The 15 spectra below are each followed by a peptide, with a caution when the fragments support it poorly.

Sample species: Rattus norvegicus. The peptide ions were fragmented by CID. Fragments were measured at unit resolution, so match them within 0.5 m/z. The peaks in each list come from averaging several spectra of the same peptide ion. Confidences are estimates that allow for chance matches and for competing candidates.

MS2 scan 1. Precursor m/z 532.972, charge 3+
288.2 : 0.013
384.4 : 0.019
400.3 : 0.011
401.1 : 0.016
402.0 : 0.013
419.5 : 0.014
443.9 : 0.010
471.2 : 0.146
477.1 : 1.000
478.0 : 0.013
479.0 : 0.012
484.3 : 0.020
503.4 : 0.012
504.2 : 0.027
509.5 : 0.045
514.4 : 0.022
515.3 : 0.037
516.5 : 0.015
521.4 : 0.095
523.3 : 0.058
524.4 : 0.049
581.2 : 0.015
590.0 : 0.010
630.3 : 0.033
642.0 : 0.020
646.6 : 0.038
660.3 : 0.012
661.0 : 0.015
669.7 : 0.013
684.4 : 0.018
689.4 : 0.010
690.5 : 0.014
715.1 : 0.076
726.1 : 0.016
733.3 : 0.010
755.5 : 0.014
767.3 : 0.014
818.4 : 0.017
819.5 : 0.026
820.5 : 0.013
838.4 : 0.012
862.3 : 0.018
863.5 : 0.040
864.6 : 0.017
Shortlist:
* APHIQLVAHSPWLK | 0.90
Explained intensity: 63%
Interpreted peaks:
| m/z | ion |
|---|---|
| 471.2 | y12-H2O+++ |
| 477.1 | y12+++ |
| 509.5 | y13+++ |
| 630.3 | y5 |
| 646.6 | y11++ |
| 715.1 | y12++ |

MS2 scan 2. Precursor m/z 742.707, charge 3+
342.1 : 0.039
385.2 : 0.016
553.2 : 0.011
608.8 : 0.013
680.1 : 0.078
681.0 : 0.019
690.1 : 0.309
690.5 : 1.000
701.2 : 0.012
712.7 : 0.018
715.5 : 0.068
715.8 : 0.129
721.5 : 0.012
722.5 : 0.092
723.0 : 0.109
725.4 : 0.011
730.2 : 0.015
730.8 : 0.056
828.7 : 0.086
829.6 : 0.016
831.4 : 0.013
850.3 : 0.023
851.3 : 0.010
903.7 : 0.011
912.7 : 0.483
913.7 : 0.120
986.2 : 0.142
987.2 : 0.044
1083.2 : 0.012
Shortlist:
* ASPM[Oxidation]PAPAEPSSQKTPTGTQVK | 0.90
Explained intensity: 61%
Interpreted peaks:
| m/z | ion |
|---|---|
| 680.1 | y13++ |
| 690.5 | y20+++ |
| 828.7 | y16++ |
| 850.3 | b9-H2O |
| 851.3 | b9-H2O M+1 |
| 912.7 | y18++ |
| 986.2 | y19++ |

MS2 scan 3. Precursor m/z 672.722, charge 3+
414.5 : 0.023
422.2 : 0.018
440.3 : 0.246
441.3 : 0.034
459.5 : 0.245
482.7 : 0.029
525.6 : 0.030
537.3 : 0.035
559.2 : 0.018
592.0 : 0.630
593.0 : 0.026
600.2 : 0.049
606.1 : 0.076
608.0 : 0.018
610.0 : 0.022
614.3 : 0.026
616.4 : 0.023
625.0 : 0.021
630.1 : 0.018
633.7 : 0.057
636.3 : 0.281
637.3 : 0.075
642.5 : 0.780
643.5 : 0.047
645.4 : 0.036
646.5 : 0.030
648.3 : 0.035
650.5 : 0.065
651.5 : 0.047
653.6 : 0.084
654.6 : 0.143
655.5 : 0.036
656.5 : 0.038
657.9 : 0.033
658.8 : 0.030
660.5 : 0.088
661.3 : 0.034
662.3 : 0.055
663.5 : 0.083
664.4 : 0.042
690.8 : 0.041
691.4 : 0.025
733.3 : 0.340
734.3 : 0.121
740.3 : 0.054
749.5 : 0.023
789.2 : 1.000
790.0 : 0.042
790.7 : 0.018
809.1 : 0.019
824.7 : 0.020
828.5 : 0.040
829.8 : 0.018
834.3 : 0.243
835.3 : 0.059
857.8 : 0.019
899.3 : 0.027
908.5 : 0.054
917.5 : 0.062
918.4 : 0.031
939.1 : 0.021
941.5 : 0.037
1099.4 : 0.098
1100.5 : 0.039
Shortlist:
* AEPAAPPVTPPAPALPPVVPK | 0.90
Explained intensity: 72%
Interpreted peaks:
| m/z | ion |
|---|---|
| 440.3 | b5 |
| 441.3 | b5 M+1 |
| 459.5 | y9++ |
| 537.3 | b6 |
| 592.0 | y12++ |
| 636.3 | y6 |
| 637.3 | y6 M+1 |
| 642.5 | y13++ |
| 690.8 | b15++ |
| 733.3 | b8 |
| 734.3 | b8 M+1 |
| 749.5 | y7 |
| 789.2 | y16++ |
| 834.3 | b9 |
| 835.3 | b9 M+1 |
| 908.5 | y19++ |
| 917.5 | y9 |
| 918.4 | y9 M+1 |
| 1099.4 | b12 |
| 1100.5 | b12 M+1 |

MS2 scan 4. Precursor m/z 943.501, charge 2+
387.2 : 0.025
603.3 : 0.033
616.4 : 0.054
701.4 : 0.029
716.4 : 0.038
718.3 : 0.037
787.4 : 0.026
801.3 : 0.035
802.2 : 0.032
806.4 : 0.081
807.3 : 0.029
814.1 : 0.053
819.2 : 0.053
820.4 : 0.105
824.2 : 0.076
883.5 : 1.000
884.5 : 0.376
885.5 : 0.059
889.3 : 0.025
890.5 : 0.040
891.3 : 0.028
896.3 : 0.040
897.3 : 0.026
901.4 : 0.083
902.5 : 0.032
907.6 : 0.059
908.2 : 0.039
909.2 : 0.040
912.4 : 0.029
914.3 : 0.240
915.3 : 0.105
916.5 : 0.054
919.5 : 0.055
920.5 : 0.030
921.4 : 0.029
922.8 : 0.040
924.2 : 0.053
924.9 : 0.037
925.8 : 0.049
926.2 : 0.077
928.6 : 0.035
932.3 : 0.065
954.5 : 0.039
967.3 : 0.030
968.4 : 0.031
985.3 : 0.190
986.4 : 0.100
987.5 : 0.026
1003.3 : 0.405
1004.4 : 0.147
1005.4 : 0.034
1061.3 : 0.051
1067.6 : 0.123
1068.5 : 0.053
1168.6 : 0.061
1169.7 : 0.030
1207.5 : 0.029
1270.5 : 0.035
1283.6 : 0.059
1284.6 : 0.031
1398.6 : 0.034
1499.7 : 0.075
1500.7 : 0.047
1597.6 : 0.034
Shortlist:
* C[Carbamidomethyl]IITDDTLAPAVDIVAAK | 0.99
Explained intensity: 68%
Interpreted peaks:
| m/z | ion |
|---|---|
| 387.2 | b3 |
| 603.3 | b5 |
| 616.4 | y6 |
| 718.3 | b6 |
| 801.3 | b7-H2O |
| 819.2 | b7 |
| 883.5 | y9 |
| 884.5 | y9 M+1 |
| 914.3 | b8-H2O |
| 915.3 | b8-H2O M+1 |
| 932.3 | b8 |
| 954.5 | y10 |
| 985.3 | b9-H2O |
| 986.4 | b9-H2O M+1 |
| 1003.3 | b9 |
| 1004.4 | b9 M+1 |
| 1067.6 | y11 |
| 1068.5 | y11 M+1 |
| 1168.6 | y12 |
| 1169.7 | y12 M+1 |
| 1270.5 | b12 |
| 1283.6 | y13 |
| 1284.6 | y13 M+1 |
| 1398.6 | y14 |
| 1499.7 | y15 |
| 1500.7 | y15 M+1 |
| 1597.6 | b15 |

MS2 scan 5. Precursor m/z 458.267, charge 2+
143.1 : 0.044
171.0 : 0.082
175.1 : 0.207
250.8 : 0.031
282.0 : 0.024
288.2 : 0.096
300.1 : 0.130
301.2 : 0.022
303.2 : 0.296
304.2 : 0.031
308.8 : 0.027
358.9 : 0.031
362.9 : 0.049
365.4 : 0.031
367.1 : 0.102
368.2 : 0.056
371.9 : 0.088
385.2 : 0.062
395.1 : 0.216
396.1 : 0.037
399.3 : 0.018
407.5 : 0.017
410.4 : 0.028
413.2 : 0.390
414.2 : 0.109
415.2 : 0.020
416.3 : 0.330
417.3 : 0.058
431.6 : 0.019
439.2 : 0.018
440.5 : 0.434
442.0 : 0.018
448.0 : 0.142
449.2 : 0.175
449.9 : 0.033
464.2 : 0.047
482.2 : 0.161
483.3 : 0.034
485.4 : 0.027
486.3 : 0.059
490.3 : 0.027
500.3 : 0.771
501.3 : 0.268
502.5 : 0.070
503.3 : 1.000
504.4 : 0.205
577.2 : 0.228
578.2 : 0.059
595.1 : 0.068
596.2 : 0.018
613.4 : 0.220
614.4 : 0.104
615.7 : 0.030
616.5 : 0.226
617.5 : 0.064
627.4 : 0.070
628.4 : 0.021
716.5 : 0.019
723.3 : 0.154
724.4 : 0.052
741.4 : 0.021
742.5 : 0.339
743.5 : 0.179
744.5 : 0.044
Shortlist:
* EGLLSLQR | 0.99
Explained intensity: 61%
Interpreted peaks:
| m/z | ion |
|---|---|
| 175.1 | y1 |
| 300.1 | b3 |
| 303.2 | y2 |
| 308.8 | y5++ |
| 365.4 | y6++ |
| 399.3 | y3-NH3 |
| 413.2 | b4 |
| 414.2 | b4 M+1 |
| 416.3 | y3 |
| 417.3 | y3 M+1 |
| 449.2 | precursor-H2O++ |
| 482.2 | b5-H2O |
| 483.3 | b5-H2O M+1 |
| 485.4 | y4-H2O |
| 486.3 | y4-NH3 |
| 500.3 | b5 |
| 501.3 | b5 M+1 |
| 503.3 | y4 |
| 504.4 | y4 M+1 |
| 613.4 | b6 |
| 614.4 | b6 M+1 |
| 616.5 | y5 |
| 617.5 | y5 M+1 |
| 741.4 | b7 |

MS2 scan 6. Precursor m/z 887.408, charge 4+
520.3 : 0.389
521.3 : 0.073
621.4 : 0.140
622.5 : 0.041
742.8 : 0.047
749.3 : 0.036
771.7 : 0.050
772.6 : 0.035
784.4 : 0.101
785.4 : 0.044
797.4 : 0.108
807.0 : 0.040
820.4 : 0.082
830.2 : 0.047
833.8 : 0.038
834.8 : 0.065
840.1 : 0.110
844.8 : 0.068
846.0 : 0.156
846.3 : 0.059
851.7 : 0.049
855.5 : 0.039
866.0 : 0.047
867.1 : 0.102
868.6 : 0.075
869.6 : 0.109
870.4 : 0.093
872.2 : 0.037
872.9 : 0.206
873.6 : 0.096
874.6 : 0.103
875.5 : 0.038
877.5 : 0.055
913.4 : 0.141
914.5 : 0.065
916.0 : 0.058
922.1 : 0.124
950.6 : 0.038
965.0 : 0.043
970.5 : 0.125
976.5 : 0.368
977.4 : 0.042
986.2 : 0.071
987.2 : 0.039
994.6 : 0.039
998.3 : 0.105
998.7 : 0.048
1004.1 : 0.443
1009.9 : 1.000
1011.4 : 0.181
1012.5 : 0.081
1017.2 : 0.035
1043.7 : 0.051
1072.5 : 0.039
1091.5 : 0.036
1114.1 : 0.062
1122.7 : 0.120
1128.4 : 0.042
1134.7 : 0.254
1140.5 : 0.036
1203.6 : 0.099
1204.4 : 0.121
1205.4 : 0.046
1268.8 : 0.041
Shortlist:
* AHIANPSGASTEC[Carbamidomethyl]FVKDNADGTYQVEYTPFEK | 0.90
Explained intensity: 45%
Interpreted peaks:
| m/z | ion |
|---|---|
| 520.3 | y4 |
| 521.3 | y4 M+1 |
| 621.4 | y5 |
| 622.5 | y5 M+1 |
| 784.4 | y6 |
| 785.4 | y6 M+1 |
| 846.0 | b24+++ |
| 913.4 | y7 |
| 914.5 | y7 M+1 |
| 922.1 | b26+++ |
| 950.6 | b18++ |
| 976.5 | b27+++ |
| 986.2 | b19++ |
| 1009.9 | b28+++ |
| 1122.7 | b22++ |
| 1140.5 | y9 |
| 1204.4 | b23++ |

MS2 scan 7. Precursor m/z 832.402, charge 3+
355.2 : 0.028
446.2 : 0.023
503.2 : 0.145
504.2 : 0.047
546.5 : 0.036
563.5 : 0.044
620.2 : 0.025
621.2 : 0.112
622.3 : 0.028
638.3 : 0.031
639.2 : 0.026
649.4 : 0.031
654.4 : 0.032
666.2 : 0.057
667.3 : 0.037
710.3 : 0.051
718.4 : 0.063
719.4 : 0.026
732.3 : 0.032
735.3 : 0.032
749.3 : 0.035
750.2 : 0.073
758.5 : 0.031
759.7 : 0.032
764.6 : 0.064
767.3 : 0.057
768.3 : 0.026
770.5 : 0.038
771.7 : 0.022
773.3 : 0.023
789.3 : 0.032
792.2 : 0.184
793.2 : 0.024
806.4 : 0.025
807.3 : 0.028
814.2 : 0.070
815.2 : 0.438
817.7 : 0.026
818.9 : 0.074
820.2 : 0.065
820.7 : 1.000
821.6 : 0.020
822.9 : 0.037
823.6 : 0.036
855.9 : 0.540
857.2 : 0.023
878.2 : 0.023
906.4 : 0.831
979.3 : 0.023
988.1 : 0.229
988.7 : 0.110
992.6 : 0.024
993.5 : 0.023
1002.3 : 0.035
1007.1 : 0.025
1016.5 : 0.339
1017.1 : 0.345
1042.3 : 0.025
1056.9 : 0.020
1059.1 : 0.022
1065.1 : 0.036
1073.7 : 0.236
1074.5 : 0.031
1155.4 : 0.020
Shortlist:
* EGYNGYTGAFQCLVEKGDVAFVK | 0.99
Explained intensity: 43%
Interpreted peaks:
| m/z | ion |
|---|---|
| 503.2 | b5-H2O |
| 563.5 | y5 |
| 654.4 | y12++ |
| 735.3 | y7 |
| 767.3 | b7-H2O |
| 792.2 | y14++ |
| 855.9 | y16++ |
| 906.4 | y17++ |
| 988.1 | y18++ |
| 992.6 | y9 |
| 1016.5 | y19++ or b19++ |
| 1073.7 | y20++ |

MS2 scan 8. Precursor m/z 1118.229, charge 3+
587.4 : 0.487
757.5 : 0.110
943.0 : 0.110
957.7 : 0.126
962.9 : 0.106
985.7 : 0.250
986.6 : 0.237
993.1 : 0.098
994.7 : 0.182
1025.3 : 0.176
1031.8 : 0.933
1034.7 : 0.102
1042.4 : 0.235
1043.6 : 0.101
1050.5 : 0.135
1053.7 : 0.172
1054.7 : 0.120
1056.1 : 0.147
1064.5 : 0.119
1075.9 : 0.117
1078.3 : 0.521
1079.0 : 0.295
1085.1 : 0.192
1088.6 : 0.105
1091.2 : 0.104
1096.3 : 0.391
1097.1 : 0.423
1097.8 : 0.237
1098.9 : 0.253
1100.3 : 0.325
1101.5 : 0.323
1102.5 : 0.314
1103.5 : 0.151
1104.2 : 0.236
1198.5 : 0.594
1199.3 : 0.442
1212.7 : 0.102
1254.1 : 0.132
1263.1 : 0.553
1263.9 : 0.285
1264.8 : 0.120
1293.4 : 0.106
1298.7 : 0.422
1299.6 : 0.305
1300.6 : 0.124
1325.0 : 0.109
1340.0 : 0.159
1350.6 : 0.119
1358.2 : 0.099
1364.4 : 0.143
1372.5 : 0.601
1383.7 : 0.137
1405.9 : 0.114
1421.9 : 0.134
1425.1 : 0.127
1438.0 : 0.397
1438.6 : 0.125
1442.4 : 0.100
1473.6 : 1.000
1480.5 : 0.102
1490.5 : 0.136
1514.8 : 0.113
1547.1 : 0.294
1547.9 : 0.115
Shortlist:
* FIM[Oxidation]AMM[Oxidation]AEGLAALSYAANSLHANELLPTTLR | 0.45
* FIM[Oxidation]AM[Oxidation]MAEGLAALSYAANSLHANELLPTTLR | 0.30
* FIMAM[Oxidation]M[Oxidation]AEGLAALSYAANSLHANELLPTTLR | 0.10
These differ only in where the modification sits.
Interpreted peaks for the first candidate:
| m/z | ion |
|---|---|
| 587.4 | y5 |
| 757.5 | b6 |
| 943.0 | y17++ |
| 1031.8 | y29+++ |
| 1078.3 | y20++ |
| 1198.5 | b11 |
| 1199.3 | b11 M+1 |
| 1263.1 | y24++ |
| 1298.7 | y25++ |
| 1372.5 | y26++ |
| 1383.7 | b26++ |
| 1438.0 | y27++ |
| 1473.6 | y28++ |
| 1547.1 | y29++ |

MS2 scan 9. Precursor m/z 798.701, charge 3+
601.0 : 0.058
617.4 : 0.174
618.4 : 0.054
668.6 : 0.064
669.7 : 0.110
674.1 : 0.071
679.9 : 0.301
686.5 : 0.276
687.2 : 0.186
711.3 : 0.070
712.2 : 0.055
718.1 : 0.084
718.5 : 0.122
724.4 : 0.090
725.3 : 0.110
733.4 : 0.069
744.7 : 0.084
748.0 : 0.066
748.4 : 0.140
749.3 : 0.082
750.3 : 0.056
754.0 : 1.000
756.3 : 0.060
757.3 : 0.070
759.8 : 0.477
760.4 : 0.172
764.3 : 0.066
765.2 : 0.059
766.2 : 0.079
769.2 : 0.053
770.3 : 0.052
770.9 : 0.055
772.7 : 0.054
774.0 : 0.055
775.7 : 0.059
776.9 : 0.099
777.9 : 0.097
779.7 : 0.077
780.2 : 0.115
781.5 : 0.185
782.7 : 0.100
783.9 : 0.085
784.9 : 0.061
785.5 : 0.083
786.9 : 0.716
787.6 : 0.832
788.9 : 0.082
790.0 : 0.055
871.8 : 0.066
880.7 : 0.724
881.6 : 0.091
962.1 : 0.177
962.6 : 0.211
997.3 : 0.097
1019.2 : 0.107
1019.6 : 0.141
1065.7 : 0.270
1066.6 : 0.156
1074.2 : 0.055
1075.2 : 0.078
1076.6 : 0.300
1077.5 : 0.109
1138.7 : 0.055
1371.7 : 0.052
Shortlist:
* ELDNYFFQHVTHNHVEHEV | 0.99
Explained intensity: 31%
Interpreted peaks:
| m/z | ion |
|---|---|
| 601.0 | y10++ |
| 617.4 | b5-H2O |
| 618.4 | b5-H2O M+1 |
| 669.7 | y11++ |
| 679.9 | y16+++ |
| 718.1 | y17+++ |
| 724.4 | y12-H2O++ |
| 733.4 | y12++ |
| 759.8 | b18+++ |
| 764.3 | b6-H2O |
| 880.7 | y14++ |
| 962.1 | y15++ |
| 1019.2 | y16++ |
| 1065.7 | b17-H2O++ |
| 1076.6 | y17++ |

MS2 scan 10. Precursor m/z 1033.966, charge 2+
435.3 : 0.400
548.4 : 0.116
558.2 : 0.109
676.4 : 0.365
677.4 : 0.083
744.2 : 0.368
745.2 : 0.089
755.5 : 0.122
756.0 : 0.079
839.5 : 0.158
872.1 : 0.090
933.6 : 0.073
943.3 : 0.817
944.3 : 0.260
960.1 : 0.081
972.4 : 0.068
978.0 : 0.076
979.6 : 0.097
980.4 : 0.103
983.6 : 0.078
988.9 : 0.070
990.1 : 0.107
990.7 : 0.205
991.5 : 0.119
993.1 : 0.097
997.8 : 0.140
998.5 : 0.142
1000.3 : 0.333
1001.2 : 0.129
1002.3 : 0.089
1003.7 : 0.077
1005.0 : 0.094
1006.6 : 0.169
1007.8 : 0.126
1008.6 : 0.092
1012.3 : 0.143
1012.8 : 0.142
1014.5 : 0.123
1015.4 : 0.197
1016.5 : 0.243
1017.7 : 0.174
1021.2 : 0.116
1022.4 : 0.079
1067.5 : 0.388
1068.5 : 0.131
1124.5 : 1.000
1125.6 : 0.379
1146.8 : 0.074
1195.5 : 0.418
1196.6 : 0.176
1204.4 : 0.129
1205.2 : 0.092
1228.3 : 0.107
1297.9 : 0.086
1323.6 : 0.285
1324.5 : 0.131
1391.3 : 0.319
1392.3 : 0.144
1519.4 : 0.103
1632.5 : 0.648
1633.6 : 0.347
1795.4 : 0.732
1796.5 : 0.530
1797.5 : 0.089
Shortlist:
* C[Pyro-carbamidomethyl]LDWWQAGPMYQIYPR | 0.99
Explained intensity: 57%
Interpreted peaks:
| m/z | ion |
|---|---|
| 435.3 | y3 |
| 548.4 | y4 |
| 558.2 | b4 |
| 676.4 | y5 |
| 677.4 | y5 M+1 |
| 744.2 | b5 |
| 745.2 | b5 M+1 |
| 755.5 | y12++ |
| 839.5 | y6 |
| 943.3 | b7 |
| 944.3 | b7 M+1 |
| 972.4 | a8 |
| 1000.3 | b8 |
| 1001.2 | b8 M+1 |
| 1067.5 | y8 |
| 1068.5 | y8 M+1 |
| 1124.5 | y9 |
| 1125.6 | y9 M+1 |
| 1195.5 | y10 |
| 1196.6 | y10 M+1 |
| 1228.3 | b10 |
| 1323.6 | y11 |
| 1324.5 | y11 M+1 |
| 1519.4 | b12 |
| 1632.5 | b13 |
| 1633.6 | b13 M+1 |

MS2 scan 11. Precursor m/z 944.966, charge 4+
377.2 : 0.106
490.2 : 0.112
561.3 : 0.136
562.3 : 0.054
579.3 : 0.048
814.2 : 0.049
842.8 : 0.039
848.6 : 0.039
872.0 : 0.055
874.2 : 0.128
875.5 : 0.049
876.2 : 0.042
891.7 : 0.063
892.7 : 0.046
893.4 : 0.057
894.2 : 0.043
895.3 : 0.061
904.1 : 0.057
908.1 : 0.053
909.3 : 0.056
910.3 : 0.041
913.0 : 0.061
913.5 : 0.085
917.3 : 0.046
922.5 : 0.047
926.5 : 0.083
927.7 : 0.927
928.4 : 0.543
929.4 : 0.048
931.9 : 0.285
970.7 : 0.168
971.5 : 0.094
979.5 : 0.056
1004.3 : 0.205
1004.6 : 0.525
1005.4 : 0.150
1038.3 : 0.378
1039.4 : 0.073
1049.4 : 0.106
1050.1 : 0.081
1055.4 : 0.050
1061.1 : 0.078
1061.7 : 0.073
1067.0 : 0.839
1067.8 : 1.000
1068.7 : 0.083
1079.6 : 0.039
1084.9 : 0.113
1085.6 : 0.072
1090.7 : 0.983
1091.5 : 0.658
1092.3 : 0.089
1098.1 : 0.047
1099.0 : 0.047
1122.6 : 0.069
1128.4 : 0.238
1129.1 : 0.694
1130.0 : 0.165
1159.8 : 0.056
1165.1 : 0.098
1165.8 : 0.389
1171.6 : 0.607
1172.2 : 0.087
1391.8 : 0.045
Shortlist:
* EHQLASTTEPASSSRPPSQPPVPRPEHC[Carbamidomethyl]EGAAAGLK | 0.90
Explained intensity: 40%
Interpreted peaks:
| m/z | ion |
|---|---|
| 377.2 | b3-H2O |
| 490.2 | b4-H2O |
| 561.3 | b5-H2O |
| 579.3 | b5 |
| 895.3 | y26+++ |
| 927.7 | y27+++ |
| 970.7 | y28+++ |
| 979.5 | b9-H2O |
| 1004.6 | y29+++ |
| 1038.3 | y30+++ |
| 1049.4 | y20++ |
| 1067.0 | y31+++ |
| 1090.7 | y32+++ |
| 1098.1 | y21++ |
| 1128.4 | y33+++ |

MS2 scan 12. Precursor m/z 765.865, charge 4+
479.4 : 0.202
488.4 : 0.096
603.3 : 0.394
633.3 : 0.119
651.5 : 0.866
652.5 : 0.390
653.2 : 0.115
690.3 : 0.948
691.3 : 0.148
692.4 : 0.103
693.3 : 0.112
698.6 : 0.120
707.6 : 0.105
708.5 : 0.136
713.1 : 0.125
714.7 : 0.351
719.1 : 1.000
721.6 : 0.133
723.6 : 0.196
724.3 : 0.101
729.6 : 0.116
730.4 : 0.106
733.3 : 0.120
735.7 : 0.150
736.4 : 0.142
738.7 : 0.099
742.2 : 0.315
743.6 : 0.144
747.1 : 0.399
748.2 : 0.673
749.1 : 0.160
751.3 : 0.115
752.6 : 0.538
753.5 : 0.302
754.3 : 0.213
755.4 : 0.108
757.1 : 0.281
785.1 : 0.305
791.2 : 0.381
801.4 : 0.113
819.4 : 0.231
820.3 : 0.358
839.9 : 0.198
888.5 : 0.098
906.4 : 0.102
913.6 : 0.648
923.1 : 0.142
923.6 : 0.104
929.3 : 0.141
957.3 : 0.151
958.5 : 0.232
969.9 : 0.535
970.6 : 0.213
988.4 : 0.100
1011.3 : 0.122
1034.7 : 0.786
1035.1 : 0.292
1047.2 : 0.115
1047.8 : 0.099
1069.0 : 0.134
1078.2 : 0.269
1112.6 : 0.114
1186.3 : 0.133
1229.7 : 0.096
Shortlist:
* GIPAAYHLVSQSHMDAFLESSESPTETR | 0.90
Explained intensity: 48%
Interpreted peaks:
| m/z | ion |
|---|---|
| 603.3 | y5 |
| 690.3 | y6 |
| 691.3 | y6 M+1 |
| 719.1 | b20+++ |
| 747.1 | b14++ |
| 748.2 | b21+++ |
| 785.1 | y14++ |
| 791.2 | b22+++ |
| 801.4 | y7-H2O |
| 819.4 | y7 |
| 820.3 | b23+++ |
| 839.9 | b16++ |
| 906.4 | y8 |
| 913.6 | b17++ |
| 969.9 | b18++ |
| 1034.7 | b19++ |
| 1078.2 | b20++ |
| 1186.3 | b22++ |
| 1229.7 | b23++ |

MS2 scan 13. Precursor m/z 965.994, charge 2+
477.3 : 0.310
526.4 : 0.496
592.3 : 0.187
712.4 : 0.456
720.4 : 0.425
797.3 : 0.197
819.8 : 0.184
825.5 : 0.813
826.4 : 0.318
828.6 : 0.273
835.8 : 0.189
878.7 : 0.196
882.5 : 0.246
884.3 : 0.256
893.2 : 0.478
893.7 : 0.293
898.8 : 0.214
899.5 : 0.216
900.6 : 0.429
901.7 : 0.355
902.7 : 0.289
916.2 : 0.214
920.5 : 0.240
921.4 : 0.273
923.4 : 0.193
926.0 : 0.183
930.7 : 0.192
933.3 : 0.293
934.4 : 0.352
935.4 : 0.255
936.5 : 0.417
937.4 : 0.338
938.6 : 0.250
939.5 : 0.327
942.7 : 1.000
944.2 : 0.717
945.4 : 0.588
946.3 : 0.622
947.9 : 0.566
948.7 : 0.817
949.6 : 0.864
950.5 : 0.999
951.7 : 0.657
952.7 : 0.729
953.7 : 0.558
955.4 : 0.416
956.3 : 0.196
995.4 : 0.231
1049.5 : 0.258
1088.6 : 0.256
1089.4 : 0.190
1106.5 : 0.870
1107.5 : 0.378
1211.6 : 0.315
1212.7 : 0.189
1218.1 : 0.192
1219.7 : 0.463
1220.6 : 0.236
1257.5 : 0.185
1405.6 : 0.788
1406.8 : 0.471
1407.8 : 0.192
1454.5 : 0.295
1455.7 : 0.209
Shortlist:
* GAFHIWIGLTDKDGSWK | 0.99
Explained intensity: 34%
Interpreted peaks:
| m/z | ion |
|---|---|
| 477.3 | y4 |
| 526.4 | b5 |
| 592.3 | y5 |
| 712.4 | b6 |
| 720.4 | y6 |
| 825.5 | b7 |
| 826.4 | b7 M+1 |
| 828.6 | y14++ |
| 882.5 | b8 |
| 893.2 | b16++ or y15-H2O++ |
| 936.5 | y8 |
| 1049.5 | y9 |
| 1088.6 | y10-H2O |
| 1089.4 | y10-H2O M+1 |
| 1106.5 | y10 |
| 1107.5 | y10 M+1 |
| 1211.6 | b11 |
| 1212.7 | b11 M+1 |
| 1219.7 | y11 |
| 1220.6 | y11 M+1 |
| 1405.6 | y12 |

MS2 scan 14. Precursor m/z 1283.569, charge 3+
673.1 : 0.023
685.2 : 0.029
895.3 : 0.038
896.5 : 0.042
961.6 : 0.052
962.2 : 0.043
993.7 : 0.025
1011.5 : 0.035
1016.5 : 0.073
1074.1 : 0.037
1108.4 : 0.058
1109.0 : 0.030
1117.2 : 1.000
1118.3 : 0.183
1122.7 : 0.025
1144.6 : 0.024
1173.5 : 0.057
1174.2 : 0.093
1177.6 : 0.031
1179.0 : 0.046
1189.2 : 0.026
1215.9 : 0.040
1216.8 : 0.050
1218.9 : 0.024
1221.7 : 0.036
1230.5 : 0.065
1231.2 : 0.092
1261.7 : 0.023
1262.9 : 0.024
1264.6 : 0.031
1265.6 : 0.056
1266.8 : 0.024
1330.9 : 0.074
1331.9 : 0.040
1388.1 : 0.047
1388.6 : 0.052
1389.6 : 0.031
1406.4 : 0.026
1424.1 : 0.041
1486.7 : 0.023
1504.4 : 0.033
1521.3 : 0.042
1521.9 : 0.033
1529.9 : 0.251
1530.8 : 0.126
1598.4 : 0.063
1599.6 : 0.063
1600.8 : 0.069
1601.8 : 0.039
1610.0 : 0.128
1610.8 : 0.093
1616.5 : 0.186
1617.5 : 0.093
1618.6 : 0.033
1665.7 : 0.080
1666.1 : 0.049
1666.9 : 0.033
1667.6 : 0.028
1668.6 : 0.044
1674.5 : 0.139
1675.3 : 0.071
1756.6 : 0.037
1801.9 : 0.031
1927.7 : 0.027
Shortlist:
* DAESVEC[Carbamidomethyl]PDADSLNIPDVDEEGFSIKPEANQNDTK | 0.90
Explained intensity: 50%
Interpreted peaks:
| m/z | ion |
|---|---|
| 961.6 | y17++ |
| 1016.5 | y9 |
| 1117.2 | y20++ |
| 1144.6 | y10 |
| 1173.5 | y21++ |
| 1230.5 | y22++ |
| 1330.9 | y24++ |
| 1388.1 | y25++ |
| 1529.9 | y28++ |
| 1610.0 | y29++ |
| 1616.5 | b15 |
| 1617.5 | b15 M+1 |
| 1665.7 | y30-NH3++ or y30-H2O++ |
| 1674.5 | y30++ |
| 1927.7 | b18 |

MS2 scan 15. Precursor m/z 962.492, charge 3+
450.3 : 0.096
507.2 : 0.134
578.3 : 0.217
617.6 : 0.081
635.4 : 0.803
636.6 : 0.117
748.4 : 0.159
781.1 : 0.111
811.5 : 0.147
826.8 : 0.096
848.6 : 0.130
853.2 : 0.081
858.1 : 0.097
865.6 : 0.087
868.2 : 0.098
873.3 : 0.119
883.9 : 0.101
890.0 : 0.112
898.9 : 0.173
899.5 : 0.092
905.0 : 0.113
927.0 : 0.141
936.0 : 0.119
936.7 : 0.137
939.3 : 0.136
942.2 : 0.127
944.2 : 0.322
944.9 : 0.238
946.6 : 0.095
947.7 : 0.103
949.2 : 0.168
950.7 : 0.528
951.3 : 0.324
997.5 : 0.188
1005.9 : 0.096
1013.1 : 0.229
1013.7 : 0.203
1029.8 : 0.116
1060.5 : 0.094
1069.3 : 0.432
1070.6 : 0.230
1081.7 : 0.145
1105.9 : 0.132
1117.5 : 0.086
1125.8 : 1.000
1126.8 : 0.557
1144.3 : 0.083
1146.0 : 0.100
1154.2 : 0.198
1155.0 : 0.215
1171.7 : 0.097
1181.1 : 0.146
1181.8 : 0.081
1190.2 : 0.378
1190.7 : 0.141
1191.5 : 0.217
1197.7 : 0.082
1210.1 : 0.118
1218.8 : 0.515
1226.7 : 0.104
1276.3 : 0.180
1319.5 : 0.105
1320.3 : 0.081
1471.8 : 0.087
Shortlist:
* AETNM[Oxidation]AFSPFSIASLLTQVLLGAGDSTK | 0.90
Explained intensity: 41%
Interpreted peaks:
| m/z | ion |
|---|---|
| 450.3 | y4 |
| 507.2 | y5 |
| 578.3 | y6 |
| 635.4 | y7 |
| 636.6 | y7 M+1 |
| 748.4 | y8 |
| 868.2 | b8 |
| 899.5 | b17++ |
| 1013.1 | b19++ |
| 1069.3 | b20++ |
| 1070.6 | y11-H2O |
| 1125.8 | b21++ |
| 1155.0 | b22++ |
| 1190.2 | b23++ |
| 1218.8 | b24++ |
| 1276.3 | b25++ |